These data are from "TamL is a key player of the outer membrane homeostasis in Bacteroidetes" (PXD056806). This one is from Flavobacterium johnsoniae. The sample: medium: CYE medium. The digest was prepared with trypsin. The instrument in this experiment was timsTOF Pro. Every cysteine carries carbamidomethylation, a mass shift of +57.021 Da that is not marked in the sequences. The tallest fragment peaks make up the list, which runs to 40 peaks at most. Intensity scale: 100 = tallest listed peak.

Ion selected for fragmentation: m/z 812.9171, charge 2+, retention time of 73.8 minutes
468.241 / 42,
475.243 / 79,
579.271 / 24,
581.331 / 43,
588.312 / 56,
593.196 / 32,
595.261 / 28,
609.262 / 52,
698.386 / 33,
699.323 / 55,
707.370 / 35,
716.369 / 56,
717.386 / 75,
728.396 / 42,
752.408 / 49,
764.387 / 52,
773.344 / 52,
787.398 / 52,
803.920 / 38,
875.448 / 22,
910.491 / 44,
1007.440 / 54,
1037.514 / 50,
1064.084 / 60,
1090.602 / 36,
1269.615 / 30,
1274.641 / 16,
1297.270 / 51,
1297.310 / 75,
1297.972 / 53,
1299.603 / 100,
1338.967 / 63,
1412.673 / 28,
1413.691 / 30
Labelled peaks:
716.37  y6
787.40  y7 +A
1037.51  y9 +YS
1299.60  y11 +DF
1412.67  y12 +I
1274.64  b11
803.92  prec-H2O^2
Possible sequences:
1. VLIDFYSAHLDGFK | 0.90
Mods: none
Elemental formula: C78H113N17O21
Calculated monoisotopic mass: 1623.8297 Da
Error: -6.2 ppm
Explained intensity: 21%
Protein match: DNA repair protein RecO (recO, A5FM31)
Species: Flavobacterium johnsoniae
Neutral mass: 1623.820 Da
Order not shown by the fragments: V1-L2, D4-F5, Y6-S7, H9-D11, G12-K14